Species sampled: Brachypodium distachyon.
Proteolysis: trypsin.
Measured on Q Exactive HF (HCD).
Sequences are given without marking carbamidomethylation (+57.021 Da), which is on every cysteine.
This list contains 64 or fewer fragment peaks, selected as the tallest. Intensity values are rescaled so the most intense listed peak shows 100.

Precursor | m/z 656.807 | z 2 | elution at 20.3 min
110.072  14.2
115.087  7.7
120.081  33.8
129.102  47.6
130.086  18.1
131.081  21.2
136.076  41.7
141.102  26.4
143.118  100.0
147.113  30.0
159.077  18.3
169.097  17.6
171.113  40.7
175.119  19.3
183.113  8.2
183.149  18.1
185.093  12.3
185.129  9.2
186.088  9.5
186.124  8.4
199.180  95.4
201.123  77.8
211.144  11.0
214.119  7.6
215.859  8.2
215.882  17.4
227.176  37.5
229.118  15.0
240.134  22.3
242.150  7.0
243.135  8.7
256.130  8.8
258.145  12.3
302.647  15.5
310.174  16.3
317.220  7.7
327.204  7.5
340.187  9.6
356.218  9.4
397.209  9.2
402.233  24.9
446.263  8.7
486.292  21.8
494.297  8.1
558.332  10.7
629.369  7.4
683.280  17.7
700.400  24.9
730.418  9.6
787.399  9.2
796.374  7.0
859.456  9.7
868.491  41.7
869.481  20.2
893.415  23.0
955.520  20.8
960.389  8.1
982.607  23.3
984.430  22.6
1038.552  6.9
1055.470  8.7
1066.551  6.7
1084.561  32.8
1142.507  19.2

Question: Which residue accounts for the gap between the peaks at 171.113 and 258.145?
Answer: Subtraction gives 87.032, which matches the residue mass of serine (S) (87.032).

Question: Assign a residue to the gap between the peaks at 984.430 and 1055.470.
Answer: The step is 71.040; alanine (A) has residue mass 71.037 and matches it.

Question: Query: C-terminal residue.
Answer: Lysine (K)

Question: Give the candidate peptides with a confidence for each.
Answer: GISADDMEALYK (almost certain, 99%)

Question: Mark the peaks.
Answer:
y1	147.113
y2	310.174
y4	494.297
y8	984.430
y9	1055.470
y10	1142.507
b2	171.113
b3	258.145
y1-H2O	129.102
y1-NH3	130.086
b3-H2O	240.134
a2	143.118
Y immonium	136.076

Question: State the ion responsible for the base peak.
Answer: Peak m/z 143.118 -> a2: the first 2 residues (GI), charge 1+, minus CO.